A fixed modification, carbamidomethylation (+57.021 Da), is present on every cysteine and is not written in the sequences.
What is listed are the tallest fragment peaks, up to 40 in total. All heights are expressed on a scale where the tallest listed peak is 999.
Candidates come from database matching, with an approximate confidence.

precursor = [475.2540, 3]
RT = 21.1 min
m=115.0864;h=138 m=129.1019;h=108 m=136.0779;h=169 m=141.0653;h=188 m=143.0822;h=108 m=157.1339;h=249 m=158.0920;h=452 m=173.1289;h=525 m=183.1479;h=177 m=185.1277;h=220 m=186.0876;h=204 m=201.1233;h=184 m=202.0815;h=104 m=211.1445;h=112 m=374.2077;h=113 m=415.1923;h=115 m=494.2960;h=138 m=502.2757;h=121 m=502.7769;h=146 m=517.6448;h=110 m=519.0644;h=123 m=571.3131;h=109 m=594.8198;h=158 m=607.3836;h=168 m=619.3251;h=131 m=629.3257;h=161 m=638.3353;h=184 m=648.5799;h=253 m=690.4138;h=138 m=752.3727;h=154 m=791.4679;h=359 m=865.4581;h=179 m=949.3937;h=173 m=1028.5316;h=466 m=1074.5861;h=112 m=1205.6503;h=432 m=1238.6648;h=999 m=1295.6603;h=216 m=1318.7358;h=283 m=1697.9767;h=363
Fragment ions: y10 1238.6648, y8 1028.5316, a2 158.0920, b2 186.0876, y5 638.3353, y7 865.4581, immonium Y 136.0779, y6 752.3727, int. PLY 374.2077, y9^2 571.3131, y1-H2O 129.1019
Peptide call: NAPLYLNPHAWK (99%)
Theoretical neutral mass: 1422.7408 Da
Bond coverage: 6 of 11
Neutral mass: 1422.740 Da
Stretches of unproven order: N1-A2, P8-K12

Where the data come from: Sample details: organism: Schwanniomyces etchellsii; strain: CECT 11406; material: yeast cells. The proteins underwent trypsin digestion. MS instrument: TripleTOF 6600+.